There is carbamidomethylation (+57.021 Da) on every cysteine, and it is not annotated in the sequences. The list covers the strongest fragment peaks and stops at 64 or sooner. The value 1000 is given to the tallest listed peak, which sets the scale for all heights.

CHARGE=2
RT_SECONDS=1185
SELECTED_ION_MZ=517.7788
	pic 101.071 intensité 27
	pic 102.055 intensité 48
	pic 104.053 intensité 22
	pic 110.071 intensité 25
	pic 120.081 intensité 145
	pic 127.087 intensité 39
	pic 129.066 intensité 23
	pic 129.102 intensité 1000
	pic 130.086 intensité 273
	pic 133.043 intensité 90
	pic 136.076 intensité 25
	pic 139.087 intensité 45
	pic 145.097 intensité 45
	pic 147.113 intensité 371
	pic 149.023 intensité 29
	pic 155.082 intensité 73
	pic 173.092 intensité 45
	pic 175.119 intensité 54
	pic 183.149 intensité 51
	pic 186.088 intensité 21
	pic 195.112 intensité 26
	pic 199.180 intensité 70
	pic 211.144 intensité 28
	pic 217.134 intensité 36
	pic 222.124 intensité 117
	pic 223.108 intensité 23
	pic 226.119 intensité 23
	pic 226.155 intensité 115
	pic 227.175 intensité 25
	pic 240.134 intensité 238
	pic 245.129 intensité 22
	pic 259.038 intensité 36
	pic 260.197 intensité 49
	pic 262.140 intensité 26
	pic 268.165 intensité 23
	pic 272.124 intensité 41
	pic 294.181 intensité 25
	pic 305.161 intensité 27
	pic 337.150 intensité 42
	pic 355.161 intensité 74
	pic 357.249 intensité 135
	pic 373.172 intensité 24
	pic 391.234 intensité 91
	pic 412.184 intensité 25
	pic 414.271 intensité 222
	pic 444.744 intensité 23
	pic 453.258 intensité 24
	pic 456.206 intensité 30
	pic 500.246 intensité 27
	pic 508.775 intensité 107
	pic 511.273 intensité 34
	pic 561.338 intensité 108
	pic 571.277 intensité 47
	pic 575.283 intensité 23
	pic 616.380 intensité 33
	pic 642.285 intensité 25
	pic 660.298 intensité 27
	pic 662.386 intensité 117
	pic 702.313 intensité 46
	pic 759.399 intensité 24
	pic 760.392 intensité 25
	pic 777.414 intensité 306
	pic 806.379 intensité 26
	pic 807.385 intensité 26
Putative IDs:
1. EKDTFGPLK (99%)
Calculated monoisotopic mass: 1033.5444 Da; Error: -1.3 ppm; Protein match: Complement C4 (LOC106573398, A0ABM3EVL7); Residues: 1579-1587; Protein's organism: Salmo salar; Neutral mass: 1033.543 Da
Interpreted peaks: y1-H2O (129.10), y1 (147.11), y7 (777.41), y1-NH3 (130.09), b2-H2O (240.13), y4 (414.27), imm F (120.08), y3 (357.25), y6 (662.39), y5 (561.34), parent-H2O++ (508.78), b3-H2O (355.16), int. GP (155.08), int. PL-CO (183.15), y2 (260.20), a1 (102.06), int. GP-CO (127.09), b4-H2O (456.21), int. PL (211.14), b6-H2O (660.30), y7-NH3 (760.39), y7-H2O (759.40), y8++ (453.26), b3 (373.17), int. GPL (268.17), y8-NH3++ (444.74)

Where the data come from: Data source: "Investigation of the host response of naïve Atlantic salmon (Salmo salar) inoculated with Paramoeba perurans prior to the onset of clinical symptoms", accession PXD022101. Material from Salmo salar was analysed. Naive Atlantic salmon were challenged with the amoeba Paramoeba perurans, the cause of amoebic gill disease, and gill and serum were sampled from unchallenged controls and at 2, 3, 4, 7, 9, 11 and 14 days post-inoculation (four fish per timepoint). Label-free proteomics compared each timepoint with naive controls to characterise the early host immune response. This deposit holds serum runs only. Conditions of this sample: material: blood serum. Digestion protease: trypsin. Instrument: Q Exactive; fragmentation: HCD.